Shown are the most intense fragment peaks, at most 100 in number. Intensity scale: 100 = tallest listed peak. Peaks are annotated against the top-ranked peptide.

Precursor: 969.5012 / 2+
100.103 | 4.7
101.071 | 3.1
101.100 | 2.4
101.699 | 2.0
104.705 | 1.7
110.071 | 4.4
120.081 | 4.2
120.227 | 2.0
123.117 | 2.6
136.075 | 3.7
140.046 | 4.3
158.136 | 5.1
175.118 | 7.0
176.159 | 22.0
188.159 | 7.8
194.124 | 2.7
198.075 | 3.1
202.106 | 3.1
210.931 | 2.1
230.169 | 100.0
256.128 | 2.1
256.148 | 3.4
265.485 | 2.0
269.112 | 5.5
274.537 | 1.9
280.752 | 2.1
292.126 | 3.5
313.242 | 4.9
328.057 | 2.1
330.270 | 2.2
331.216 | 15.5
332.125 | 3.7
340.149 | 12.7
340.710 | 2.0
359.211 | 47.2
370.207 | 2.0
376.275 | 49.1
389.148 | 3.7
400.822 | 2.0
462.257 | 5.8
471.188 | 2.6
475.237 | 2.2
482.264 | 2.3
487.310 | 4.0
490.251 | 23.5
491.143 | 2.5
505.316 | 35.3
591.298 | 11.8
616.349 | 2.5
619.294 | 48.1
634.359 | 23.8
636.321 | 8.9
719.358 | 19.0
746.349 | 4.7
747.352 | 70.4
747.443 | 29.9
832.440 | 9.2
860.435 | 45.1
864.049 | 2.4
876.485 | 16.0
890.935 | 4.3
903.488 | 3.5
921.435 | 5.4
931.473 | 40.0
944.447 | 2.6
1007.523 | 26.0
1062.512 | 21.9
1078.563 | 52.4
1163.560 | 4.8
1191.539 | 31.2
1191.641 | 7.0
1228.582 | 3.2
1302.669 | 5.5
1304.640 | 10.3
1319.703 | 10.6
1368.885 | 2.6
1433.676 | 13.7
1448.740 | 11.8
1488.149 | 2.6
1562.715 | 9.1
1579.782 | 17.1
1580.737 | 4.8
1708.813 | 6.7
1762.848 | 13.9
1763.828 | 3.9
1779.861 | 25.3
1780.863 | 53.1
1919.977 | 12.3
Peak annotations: 376.28 y(1) +K(+229.16); 505.32 y(2) +E; 634.36 y(3) +E; 747.44 y(4) +L; 876.49 y(5) +E; 1007.52 y(6) +M; 1078.56 y(7) +A; 1191.64 y(8) +I; 1319.70 y(9) +Q; 1448.74 y(10) +E; 1579.78 y(11) +M; 359.21 b(1) +(+229.16)-E; 490.25 b(2) +M; 619.29 b(3) +E; 747.35 b(4) +Q; 860.44 b(5) +I; 931.47 b(6) +A; 1062.51 b(7) +M; 1304.64 b(9) +EL; 1433.68 b(10) +E; 1562.72 b(11) +E; 487.31 y(2)-H2O; 616.35 y(3)-H2O; 1302.67 y(9)-NH3; 331.22 a(1); 462.26 a(2); 591.30 a(3); 719.36 a(4); 832.44 a(5); 332.13 internal-AME; 389.15 internal-MEQ; 101.07 immonium Q; 230.17 intact tag
Candidate: (+229.16)-EMEQIAMELEEK(+229.16) [confident, 99%]
PTMs: a TMT 6/10/11-plex tag on the N-terminus and a TMT 6/10/11-plex tag on K12
Molecular formula: C77[13C]8H142N16[15N]2O28S2
Error: -0.7 ppm
Matched intensity: 70%
Bonds covered: 11 of 11
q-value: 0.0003
Precursor neutral mass: 1936.988 Da

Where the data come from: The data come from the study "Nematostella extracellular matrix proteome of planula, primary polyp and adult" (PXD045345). Material from Nematostella vectensis was analysed. Experimental condition: material: decellularized mesoglea (extracellular matrix). Proteins were cut into peptides with trypsin. Measured on Q Exactive.